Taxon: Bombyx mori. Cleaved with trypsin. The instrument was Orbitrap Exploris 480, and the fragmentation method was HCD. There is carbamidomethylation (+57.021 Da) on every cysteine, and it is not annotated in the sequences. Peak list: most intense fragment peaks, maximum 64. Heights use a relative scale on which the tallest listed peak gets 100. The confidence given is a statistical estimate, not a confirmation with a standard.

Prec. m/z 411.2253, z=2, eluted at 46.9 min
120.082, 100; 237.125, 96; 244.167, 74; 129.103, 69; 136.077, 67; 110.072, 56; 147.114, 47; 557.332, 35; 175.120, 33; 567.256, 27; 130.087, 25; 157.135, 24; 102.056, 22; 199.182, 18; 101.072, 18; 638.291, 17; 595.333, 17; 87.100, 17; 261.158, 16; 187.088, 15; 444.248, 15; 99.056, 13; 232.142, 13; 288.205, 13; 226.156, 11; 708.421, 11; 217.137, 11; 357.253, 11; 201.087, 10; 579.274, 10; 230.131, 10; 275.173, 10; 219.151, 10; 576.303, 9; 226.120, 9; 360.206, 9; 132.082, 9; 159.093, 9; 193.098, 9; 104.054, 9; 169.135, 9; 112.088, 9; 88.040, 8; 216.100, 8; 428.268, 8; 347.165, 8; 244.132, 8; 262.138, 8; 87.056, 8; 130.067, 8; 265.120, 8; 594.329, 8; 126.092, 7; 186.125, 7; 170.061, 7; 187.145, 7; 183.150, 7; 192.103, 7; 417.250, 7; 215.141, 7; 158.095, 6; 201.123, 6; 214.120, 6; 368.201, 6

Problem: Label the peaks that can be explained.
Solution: 147.11 -> y1 +K | 244.17 -> y2 +P | 357.25 -> y3 +L | 557.33 -> y5 +AE | 265.12 -> b2 +TY | 129.10 -> y1-H2O | 130.09 -> y1-NH3 | 226.16 -> y2-H2O | 237.13 -> a2 | 102.06 -> immonium E | 136.08 -> immonium Y

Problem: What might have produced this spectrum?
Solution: TYAELPK (confidence 95%)

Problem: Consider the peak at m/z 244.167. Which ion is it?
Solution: Assignment for m/z 244.167: y2, i.e. the last 2 residues (PK), charge 1+.

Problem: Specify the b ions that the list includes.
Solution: b2.

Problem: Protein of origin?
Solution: Inosine triphosphate pyrophosphatase (733043, Q1HPH5), residues 158 to 164.

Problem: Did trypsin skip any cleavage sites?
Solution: None present.